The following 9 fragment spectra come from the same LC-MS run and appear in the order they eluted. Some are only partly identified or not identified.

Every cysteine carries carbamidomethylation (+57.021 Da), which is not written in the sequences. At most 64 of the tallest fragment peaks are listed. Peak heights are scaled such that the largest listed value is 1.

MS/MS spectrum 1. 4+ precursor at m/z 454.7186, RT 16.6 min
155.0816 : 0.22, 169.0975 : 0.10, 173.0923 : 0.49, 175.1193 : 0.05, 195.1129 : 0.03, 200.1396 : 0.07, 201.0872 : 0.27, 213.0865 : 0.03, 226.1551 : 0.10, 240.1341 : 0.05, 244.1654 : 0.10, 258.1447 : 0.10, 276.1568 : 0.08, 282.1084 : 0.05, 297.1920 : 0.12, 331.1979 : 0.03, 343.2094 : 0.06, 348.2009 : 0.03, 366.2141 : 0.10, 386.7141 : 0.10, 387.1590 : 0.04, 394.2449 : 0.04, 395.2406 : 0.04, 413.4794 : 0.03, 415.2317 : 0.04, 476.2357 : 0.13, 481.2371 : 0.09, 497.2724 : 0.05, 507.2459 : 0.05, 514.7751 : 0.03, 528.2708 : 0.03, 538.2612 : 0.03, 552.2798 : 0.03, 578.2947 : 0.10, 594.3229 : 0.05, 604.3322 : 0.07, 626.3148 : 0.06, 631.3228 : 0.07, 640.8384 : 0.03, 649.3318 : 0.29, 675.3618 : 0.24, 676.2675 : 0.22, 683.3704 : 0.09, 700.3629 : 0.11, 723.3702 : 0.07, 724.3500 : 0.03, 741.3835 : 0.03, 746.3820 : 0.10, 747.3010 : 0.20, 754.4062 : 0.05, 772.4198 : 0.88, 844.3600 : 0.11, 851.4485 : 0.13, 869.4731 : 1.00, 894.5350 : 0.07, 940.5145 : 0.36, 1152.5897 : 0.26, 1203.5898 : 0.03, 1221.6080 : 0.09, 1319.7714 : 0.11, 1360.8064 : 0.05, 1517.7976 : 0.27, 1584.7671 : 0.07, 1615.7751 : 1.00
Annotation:
m/z 276.1568: y2 +EK
m/z 476.2357: y4 +AE
m/z 604.3322: y5 +K
m/z 675.3618: y6 +A
m/z 772.4198: y7 +P
m/z 386.7141: y7++
m/z 258.1447: y7+++
m/z 869.4731: y8 +P
m/z 940.5145: y9 +A
m/z 528.2708: y10++ +D
m/z 1152.5897: y11 +P
m/z 724.3500: y13++ +KS[Phospho]
m/z 1615.7751: y15 +PA
m/z 201.0872: b2 +AE
m/z 497.2724: b5 +PAK
m/z 754.4062: y7-H2O
m/z 1221.6080: y12-H3PO4
m/z 1517.7976: y15-H3PO4
m/z 240.1341: b5-H2O++
m/z 173.0923: a2
m/z 169.0975: PA internal
m/z 195.1129: PP internal
m/z 200.1396: AK internal
m/z 213.0865: PD internal
m/z 297.1920: PAK internal
m/z 394.2449: PPAK internal
m/z 594.3229: PPAKAE internal
m/z 626.3148: PAKAEE internal
m/z 676.2675: PAKS[Phospho]PD internal
Putative peptide: AEPAKS[Phospho]PDAPPAKAEEK - 99%

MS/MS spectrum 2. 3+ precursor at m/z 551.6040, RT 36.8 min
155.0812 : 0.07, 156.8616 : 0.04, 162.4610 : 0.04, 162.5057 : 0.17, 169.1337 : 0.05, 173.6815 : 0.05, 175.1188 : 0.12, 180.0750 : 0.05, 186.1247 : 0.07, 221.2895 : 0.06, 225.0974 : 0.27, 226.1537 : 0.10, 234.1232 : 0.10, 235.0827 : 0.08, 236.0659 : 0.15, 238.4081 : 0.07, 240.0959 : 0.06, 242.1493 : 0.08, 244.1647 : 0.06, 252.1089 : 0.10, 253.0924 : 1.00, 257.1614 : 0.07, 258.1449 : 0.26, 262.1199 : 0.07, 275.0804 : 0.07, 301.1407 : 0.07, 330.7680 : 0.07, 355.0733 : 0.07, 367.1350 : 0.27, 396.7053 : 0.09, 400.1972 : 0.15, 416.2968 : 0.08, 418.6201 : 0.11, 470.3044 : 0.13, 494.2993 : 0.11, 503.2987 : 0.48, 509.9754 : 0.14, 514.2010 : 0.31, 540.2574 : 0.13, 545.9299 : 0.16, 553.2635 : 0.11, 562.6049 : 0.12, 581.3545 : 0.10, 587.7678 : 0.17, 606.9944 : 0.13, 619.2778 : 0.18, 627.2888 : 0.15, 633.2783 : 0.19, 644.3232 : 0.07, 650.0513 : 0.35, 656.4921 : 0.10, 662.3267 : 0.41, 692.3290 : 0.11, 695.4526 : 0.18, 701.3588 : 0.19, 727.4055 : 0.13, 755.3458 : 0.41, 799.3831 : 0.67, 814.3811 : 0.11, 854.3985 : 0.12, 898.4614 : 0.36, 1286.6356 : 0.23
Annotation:
m/z 662.3267: y5
m/z 799.3831: y6 +H
m/z 400.1972: y6++
m/z 898.4614: y7 +V
m/z 253.0924: b2 +DH
m/z 367.1350: b3 +N
m/z 514.2010: b4 +F
m/z 627.2888: b5 +L
m/z 755.3458: b6 +Q
m/z 854.3985: b7 +V
m/z 553.2635: b9++ +HN
m/z 633.2783: b10++ +C
m/z 257.1614: y2-H2O
m/z 258.1449: y2-NH3
m/z 235.0827: b2-H2O
m/z 225.0974: a2
m/z 545.9299: precursor-NH3+++
m/z 234.1232: NF-CO internal
m/z 242.1493: LQ internal
m/z 252.1089: HN internal
m/z 262.1199: NF internal
m/z 275.0804: NC internal
Putative peptide: DHNFLQVHNCIQK - 99%

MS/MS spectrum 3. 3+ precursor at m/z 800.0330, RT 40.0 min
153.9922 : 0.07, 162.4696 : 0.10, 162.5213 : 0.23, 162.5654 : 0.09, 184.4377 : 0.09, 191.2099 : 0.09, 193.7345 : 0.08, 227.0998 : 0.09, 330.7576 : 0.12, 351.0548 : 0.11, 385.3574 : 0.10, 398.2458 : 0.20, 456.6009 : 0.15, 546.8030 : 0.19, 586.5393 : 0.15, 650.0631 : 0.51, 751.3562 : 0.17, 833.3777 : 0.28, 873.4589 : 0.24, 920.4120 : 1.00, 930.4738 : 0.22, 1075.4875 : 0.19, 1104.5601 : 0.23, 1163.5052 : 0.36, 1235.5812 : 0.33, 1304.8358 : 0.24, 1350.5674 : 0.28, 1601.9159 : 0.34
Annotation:
m/z 833.3777: y7
m/z 920.4120: y8 +S
m/z 1163.5052: y10 +DQ
m/z 398.2458: b3 +RLQ
m/z 873.4589: b8
m/z 930.4738: b9 +G
m/z 1104.5601: b11 +SS
m/z 1235.5812: b12 +M
Putative peptide: RLQLGSSMGSSMDQSSNTNQNR - 90%
Protein: Calcium/calmodulin-dependent protein kinase type 1D-like (LOC113047953, A0A6P6K021)

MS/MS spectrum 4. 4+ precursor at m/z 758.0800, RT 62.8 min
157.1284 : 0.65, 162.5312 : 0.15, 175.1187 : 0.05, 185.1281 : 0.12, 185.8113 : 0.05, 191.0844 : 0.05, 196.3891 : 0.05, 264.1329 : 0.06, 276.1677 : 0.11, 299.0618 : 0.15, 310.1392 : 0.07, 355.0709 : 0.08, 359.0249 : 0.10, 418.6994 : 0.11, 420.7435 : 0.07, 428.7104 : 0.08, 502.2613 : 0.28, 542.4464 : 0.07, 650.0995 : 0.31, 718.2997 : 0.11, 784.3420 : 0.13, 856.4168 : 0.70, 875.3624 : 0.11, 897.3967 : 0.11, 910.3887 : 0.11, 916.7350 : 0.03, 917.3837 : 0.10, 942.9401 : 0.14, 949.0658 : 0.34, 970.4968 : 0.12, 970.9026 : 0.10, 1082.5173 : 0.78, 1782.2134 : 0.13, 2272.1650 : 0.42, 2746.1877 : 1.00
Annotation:
m/z 175.1187: y1 +R
m/z 276.1677: y2 +T
m/z 502.2613: y4 +PE
m/z 856.4168: y7 +PQE
m/z 428.7104: y7++
m/z 1082.5173: y9 +PE
m/z 949.0658: y23+++
m/z 185.1281: b2 +AL
m/z 875.3624: b14++
Putative peptide: ALS[Phospho]MYQEHVETAKT[Phospho]PTPEPQEPETR - 25% or ALSMYQEHVETAKT[Phospho]PT[Phospho]PEPQEPETR - 20% or ALS[Phospho]MYQEHVETAKTPT[Phospho]PEPQEPETR - 15% or ALSMYQEHVET[Phospho]AKT[Phospho]PTPEPQEPETR - 5%

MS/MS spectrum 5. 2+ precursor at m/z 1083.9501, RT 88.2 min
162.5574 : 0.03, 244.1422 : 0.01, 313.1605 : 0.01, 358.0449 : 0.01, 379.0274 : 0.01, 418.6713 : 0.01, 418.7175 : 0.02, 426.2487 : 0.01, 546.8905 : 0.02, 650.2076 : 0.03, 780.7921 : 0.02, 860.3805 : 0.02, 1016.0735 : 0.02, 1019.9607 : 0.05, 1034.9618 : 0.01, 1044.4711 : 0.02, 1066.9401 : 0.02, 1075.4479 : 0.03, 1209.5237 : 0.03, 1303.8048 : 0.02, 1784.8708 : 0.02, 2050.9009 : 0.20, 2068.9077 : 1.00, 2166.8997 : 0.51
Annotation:
m/z 1209.5237: y10
m/z 244.1422: b2 +RS
m/z 313.1605: b3-H3PO4
m/z 426.2487: b4-H3PO4
m/z 860.3805: b8-H3PO4
m/z 1034.9618: precursor-H3PO4++
m/z 1075.4479: precursor-NH3++
m/z 2166.8997: precursor
Putative peptide: RSS[Phospho]LTSMDSQLSGCWESR - 40% or RS[Phospho]SLTSMDSQLSGCWESR - 10%

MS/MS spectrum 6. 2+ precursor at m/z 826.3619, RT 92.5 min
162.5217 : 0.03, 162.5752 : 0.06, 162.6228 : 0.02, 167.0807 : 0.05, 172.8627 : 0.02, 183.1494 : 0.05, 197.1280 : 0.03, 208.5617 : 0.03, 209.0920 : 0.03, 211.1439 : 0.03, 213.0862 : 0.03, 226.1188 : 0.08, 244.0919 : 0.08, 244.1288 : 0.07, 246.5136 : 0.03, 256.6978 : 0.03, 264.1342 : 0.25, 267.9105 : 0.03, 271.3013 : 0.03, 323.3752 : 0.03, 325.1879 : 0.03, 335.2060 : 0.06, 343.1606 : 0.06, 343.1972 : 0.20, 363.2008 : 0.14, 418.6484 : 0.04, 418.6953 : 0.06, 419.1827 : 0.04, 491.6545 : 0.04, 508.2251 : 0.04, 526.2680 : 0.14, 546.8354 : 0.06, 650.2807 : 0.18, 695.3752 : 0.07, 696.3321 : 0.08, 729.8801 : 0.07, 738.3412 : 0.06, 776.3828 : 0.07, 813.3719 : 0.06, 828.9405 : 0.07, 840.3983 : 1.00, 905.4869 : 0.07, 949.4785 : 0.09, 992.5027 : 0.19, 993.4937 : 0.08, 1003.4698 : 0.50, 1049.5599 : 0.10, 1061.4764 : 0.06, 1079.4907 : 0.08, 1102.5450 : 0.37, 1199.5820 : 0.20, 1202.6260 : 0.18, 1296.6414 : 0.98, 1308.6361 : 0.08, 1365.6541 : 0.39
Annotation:
m/z 840.3983: y7
m/z 1003.4698: y8 +Y
m/z 1102.5450: y9 +V
m/z 1199.5820: y10 +P
m/z 1296.6414: y11 +P
m/z 1365.6541: y12-H3PO4
m/z 197.1280: PV internal
Putative peptide: TSS[Phospho]PPVYPSGNYFR - 65% or T[Phospho]SSPPVYPSGNYFR - 15% or TS[Phospho]SPPVYPSGNYFR - 10%
Protein: Anoctamin (ano11, A0A6P6MMV8)

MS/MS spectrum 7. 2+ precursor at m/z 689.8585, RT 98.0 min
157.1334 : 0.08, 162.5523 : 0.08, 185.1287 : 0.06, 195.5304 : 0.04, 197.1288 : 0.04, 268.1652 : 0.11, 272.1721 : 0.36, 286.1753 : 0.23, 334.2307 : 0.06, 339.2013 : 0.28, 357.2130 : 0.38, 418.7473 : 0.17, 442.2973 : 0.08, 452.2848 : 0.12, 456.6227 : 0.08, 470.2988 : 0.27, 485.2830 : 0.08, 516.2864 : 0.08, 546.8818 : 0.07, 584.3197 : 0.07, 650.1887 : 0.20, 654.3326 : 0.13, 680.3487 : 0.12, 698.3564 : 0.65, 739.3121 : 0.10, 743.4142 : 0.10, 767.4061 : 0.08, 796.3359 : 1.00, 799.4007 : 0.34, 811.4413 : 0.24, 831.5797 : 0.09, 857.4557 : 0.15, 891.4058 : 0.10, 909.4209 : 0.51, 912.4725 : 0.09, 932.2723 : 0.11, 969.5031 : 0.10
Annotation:
m/z 272.1721: y2 +PR
m/z 739.3121: y7
m/z 796.3359: y8 +G
m/z 909.4209: y9 +L
m/z 654.3326: y13++
m/z 185.1287: b2 +AI
m/z 286.1753: b3 +T
m/z 357.2130: b4 +A
m/z 470.2988: b5 +L
m/z 584.3197: y6-H3PO4
m/z 698.3564: y8-H3PO4
m/z 811.4413: y9-H3PO4
m/z 891.4058: y9-H2O
m/z 268.1652: b3-H2O
m/z 339.2013: b4-H2O
m/z 452.2848: b5-H2O
m/z 157.1334: a2
Putative peptide: AITALLGGAATS[Phospho]PR - 95%
Protein: Nipped-B protein (LOC113067986, A0A6P6MIK7)
Probably co-isolated: RQTVEQGLGQLNNLLNNR (3+, m/z 689.71): b4 485.2830, y4 516.2864, y6 743.4142, y7 857.4557

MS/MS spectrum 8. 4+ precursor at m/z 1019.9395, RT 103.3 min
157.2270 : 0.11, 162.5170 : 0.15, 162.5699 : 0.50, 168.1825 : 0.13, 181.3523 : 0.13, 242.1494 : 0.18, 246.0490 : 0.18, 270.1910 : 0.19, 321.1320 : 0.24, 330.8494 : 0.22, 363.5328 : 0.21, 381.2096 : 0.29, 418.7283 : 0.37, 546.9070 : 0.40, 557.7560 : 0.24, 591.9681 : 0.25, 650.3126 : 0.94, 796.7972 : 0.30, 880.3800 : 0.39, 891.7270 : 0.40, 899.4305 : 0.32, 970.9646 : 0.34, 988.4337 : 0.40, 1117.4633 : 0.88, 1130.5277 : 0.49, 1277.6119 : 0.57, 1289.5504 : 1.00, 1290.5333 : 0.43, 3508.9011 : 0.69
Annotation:
m/z 381.2096: y3 +FSK
m/z 1277.6119: y11
m/z 1117.4633: y19++
m/z 270.1910: b2 +LR
m/z 899.4305: b7
m/z 1289.5504: b10 +TEC
Putative peptide: LRM[Oxidation]PQQETECPEQSLSVECGQES[Phospho]PEHSFALDFSK - 50% or LRM[Oxidation]PQQETECPEQSLS[Phospho]VECGQESPEHSFALDFSK - 5%

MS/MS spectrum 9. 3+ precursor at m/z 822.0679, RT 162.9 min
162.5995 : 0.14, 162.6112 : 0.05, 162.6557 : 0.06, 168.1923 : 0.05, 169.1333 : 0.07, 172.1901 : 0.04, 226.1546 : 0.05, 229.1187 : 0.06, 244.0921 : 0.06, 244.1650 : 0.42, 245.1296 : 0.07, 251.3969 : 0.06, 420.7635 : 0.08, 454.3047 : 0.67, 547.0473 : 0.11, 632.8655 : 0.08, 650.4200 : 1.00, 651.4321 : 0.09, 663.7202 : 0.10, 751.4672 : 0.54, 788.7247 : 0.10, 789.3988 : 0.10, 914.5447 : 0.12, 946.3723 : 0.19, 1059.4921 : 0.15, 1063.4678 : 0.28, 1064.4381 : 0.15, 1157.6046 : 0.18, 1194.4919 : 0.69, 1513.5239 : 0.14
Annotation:
m/z 244.1650: y2 +PK
m/z 454.3047: y4 +PL
m/z 650.4200: y6 +PV
m/z 751.4672: y7 +T
m/z 914.5447: y8 +Y
m/z 1157.6046: y10 +DQ
m/z 1063.4678: b9
m/z 1194.4919: b10 +M
m/z 226.1546: y2-H2O
m/z 946.3723: b8-H2O
m/z 789.3988: precursor-H3PO4+++
m/z 229.1187: LD internal
m/z 244.0921: DQ internal
m/z 245.1296: ML internal
Putative peptide: IPCVS[Phospho]PETVMLDQYTPVPLPK - 90%
Protein: Ankyrin-1 (LOC113064229, A0A6P6M1Y2)

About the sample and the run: Sampled organism(s): Carassius carassius. Sample conditions: material: brain; extract: phosphopeptides (TiO2 enrichment). The proteins had been digested by trypsin. The measurements were made on Q Exactive.